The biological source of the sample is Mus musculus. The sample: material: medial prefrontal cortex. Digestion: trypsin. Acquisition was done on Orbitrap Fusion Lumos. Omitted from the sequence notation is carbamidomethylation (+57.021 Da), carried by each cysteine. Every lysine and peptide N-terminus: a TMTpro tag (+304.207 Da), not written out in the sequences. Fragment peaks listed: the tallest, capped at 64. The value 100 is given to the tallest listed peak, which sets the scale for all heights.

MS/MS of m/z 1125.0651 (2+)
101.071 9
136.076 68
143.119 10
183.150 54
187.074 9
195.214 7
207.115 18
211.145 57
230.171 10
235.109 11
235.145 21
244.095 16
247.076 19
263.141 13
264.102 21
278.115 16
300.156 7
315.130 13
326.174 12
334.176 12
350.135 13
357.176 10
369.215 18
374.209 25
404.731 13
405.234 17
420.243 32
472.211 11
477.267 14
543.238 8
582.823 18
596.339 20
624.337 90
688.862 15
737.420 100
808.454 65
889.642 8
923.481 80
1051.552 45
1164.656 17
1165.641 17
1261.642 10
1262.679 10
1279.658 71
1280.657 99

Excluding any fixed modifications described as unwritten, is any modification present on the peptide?
No.

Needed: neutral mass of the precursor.
2248.116 Da = 2 × (m/z − 1.00728).

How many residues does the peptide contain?
17 residues.

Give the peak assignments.
* 264.10 = y2 +NM
* 420.24 = b1 +D
* 477.27 = b2 +G
* 624.34 = b3 +F
* 737.42 = b4 +L
* 808.45 = b5 +A
* 923.48 = b6 +D
* 1051.55 = b7 +Q
* 1279.66 = b9 +LD
* 247.08 = y2-NH3
* 1261.64 = b9-H2O
* 596.34 = a3
* 183.15 = internal PI-CO
* 187.07 = internal AD
* 207.12 = internal AY-CO
* 211.15 = internal PI
* 235.11 = internal AY
* 235.15 = internal YV-CO
* 244.10 = internal DQ
* 263.14 = internal YV
* 278.12 = internal YN
* 300.16 = internal LAD
* 315.13 = internal ADQ
* 326.17 = internal LDP
* 334.18 = internal YVA
* 357.18 = internal DQL
* 374.21 = internal PIY
* 472.21 = internal DQLD
* 101.07 = immonium Q
* 136.08 = immonium Y
* 1280.66 = b9 iso1

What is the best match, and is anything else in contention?
DGFLADQLDPIYVAYNM
Probability: 99%
Close rivals: none in contention

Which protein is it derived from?
Disco-interacting protein 2 homolog A (Dip2a, Q8BWT5), residues 1507 to 1523 (shared; other genes: 1).

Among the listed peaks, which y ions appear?
y2.

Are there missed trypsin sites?
Zero.

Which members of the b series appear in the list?
b1, b2, b3, b4, b5, b6, b7 and b9.